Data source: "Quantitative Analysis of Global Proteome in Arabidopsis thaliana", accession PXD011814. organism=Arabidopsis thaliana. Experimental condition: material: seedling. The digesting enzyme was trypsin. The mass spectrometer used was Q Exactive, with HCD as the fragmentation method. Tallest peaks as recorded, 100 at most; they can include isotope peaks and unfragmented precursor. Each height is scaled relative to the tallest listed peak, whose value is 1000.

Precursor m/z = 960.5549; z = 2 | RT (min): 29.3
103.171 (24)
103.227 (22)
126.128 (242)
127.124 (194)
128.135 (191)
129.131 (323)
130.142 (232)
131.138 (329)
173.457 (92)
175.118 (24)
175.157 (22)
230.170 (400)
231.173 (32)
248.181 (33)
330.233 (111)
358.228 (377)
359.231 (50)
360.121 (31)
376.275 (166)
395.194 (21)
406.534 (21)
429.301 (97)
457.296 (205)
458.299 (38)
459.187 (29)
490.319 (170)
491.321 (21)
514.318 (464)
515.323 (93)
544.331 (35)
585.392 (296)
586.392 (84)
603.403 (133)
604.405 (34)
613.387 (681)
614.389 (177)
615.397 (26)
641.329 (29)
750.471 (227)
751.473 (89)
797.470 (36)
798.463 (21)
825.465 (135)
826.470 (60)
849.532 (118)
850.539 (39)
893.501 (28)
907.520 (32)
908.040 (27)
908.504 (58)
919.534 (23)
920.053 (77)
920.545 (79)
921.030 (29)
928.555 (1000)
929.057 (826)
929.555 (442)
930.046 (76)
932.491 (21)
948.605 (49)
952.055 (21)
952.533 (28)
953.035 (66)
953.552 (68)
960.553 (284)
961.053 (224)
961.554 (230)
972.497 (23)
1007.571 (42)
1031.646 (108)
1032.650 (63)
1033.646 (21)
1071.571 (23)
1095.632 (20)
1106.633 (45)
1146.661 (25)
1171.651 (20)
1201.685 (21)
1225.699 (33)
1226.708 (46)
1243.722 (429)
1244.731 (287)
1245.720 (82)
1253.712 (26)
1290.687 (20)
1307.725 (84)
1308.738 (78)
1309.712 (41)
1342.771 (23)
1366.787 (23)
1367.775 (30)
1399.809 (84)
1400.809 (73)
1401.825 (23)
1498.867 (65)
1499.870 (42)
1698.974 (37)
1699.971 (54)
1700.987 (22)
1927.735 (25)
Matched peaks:
376.28  y(1)
490.32  y(2)
603.40  y(3)
750.47  y(4)
849.53  y(5)
948.61  y(6)
1095.63  y(7)
1307.73  y(9)
358.23  b(1)
457.30  b(2)
514.32  b(3)
613.39  b(4)
825.47  b(6)
972.50  b(7)
1071.57  b(8)
585.39  y(3)-H2O
1031.65  y(7)-CH4SO
1243.72  y(9)-CH4SO
1290.69  y(9)-NH3
1399.81  y(11)-CH4SO
908.50  b(7)-CH4SO
1007.57  b(8)-CH4SO
1106.63  b(9)-CH4SO
1253.71  b(10)-CH4SO
1366.79  b(11)-CH4SO
330.23  a(1)
429.30  a(2)
797.47  a(6)
928.56  prec-CH4SO^2
960.55  prec^2
360.12  int. PDM[Oxidation]
459.19  int. VPDM[Oxidation]
230.17  tag ion
126.13  reporter ion
127.12  reporter ion
128.14  reporter ion
129.13  reporter ion
130.14  reporter ion
131.14  reporter ion
231.17  tag ion+i
359.23  b(1)+i
458.30  b(2)+i
491.32  y(2)+i
515.32  b(3)+i
586.39  y(3)-H2O+i
604.41  y(3)+i
614.39  b(4)+i
615.40  b(4)+2i
751.47  y(4)+i
826.47  b(6)+i
850.54  y(5)+i
929.06  prec-CH4SO^2+i
929.56  prec-CH4SO^2+2i
961.05  prec^2+i
961.55  prec^2+2i
1032.65  y(7)-CH4SO+i
1033.65  y(7)-CH4SO+2i
1244.73  y(9)-CH4SO+i
1308.74  y(9)+i
1400.81  y(11)-CH4SO+i
Best hit: [TMT6plex]-QVGVPDM[Oxidation]VVFLNK[TMT6plex], probability 0.99
PTMs: a TMT 6/10/11-plex tag on the N-terminus, oxidation on M7 and a TMT 6/10/11-plex tag on K13
Monoisotopic mass: 1919.0956 Da
Error: -0.2 ppm
Cleavages seen: 11 of 12
Stretches of unproven order: P5-D6